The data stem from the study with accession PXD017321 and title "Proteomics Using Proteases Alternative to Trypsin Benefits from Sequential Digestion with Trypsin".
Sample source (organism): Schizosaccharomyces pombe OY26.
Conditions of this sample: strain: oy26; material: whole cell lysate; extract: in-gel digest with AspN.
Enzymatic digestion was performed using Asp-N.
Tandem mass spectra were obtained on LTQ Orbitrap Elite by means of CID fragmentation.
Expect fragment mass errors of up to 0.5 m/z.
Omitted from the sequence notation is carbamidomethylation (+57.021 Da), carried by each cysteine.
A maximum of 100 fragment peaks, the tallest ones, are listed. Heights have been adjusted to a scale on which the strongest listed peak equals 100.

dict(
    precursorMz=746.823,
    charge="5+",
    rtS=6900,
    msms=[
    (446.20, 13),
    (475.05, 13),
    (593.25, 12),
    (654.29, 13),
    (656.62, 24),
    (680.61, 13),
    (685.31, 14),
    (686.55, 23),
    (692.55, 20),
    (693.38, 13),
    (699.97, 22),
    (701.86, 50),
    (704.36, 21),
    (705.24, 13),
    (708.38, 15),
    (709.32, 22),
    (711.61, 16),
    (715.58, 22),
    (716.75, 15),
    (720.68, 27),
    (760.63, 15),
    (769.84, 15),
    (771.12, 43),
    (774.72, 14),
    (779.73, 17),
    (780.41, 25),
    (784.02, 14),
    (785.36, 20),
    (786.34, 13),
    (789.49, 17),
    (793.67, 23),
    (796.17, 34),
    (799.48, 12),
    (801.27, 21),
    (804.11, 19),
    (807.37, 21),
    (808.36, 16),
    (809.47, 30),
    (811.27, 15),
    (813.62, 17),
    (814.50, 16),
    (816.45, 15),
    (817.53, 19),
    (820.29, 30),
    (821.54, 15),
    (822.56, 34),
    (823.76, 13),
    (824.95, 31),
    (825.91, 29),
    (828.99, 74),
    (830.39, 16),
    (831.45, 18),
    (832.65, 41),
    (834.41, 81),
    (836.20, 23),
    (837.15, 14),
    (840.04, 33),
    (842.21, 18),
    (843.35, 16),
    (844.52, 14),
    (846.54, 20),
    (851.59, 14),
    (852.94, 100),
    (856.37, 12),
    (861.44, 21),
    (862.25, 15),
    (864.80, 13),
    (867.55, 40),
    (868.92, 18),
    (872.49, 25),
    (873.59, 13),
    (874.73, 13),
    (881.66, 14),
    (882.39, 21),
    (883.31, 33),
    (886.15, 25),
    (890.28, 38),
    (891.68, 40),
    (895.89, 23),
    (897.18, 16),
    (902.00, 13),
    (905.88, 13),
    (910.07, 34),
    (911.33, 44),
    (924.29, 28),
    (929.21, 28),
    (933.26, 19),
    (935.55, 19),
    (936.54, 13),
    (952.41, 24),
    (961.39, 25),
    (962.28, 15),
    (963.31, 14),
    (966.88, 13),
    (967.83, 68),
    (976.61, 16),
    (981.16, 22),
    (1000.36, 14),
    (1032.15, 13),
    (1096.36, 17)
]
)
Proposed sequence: DPIRILVKKDELTLEGIKQFYVAVEKEEWKL
Certainty: 99%
Backbone bonds with an ion: 11 of 30
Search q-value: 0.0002
Protein: ATP-dependent RNA helicase eIF4A (tif1, P47943)
Residues: 216-246
Order not fixed by the main ion series: D1-L6, K9-G16, K18-Y21, A23-V24, W29-L31
Annotation: 446.20 (y3), 704.36 (y5), 832.65 (y6), 961.39 (y7), 708.38 (b6), 807.37 (b7), 935.55 (b8), 911.33 (b16(2+)), 967.83 (b17(2+)), 834.41 (b21(3+)), 867.55 (b22(3+)), 771.12 (y19(3+) or y12(2+)), 705.24 (y5 isotope), 936.54 (b8 isotope), 962.28 (y7 isotope)